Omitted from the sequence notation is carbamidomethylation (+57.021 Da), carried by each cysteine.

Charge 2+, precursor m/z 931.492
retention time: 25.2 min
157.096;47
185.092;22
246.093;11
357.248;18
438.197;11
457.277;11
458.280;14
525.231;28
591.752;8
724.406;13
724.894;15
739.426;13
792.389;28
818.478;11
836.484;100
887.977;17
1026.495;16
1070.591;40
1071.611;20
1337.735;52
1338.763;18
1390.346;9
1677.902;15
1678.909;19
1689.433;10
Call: SPPDQPAVPHPPPSTPIK, 90%
Modified residues: none | Molecular formula: C85H132N22O25 | Calculated mass: 1860.9734 Da | Explained intensity: 82% | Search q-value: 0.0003 | Neutral mass: 1860.969 Da | Order not shown by the fragments: P3-Q5, P6-V8, P9-H10, P12-T15, P16-K18
Explained peaks: y(8) at 836.484; y(13) at 1337.735; a(2) at 157.096; y(10) at 1070.591; b(8) at 792.389; b(5) at 525.231; b(2) at 185.092; y(16) M+1 at 1678.909; y(3) at 357.248; y(17)++ at 887.977; b(10) at 1026.495; y(16) at 1677.902; y(14)-NH3++ at 724.894; y(7) at 739.426; y(14)-H2O++ at 724.406; int PPDQ at 438.197; y(8)-H2O at 818.478

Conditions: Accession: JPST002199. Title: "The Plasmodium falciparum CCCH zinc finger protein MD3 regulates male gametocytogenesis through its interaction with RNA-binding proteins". The study asks how the CCCH zinc finger protein MD3 controls male gametocyte development in Plasmodium falciparum. Proximity labelling (BioID) of MD3 in gametocytes, followed by mass spectrometry of the biotinylated proteins, was used to map its interaction network. The sample: organism: Plasmodium falciparum. Protein cleavage by trypsin. Note that fragmentation was by HCD.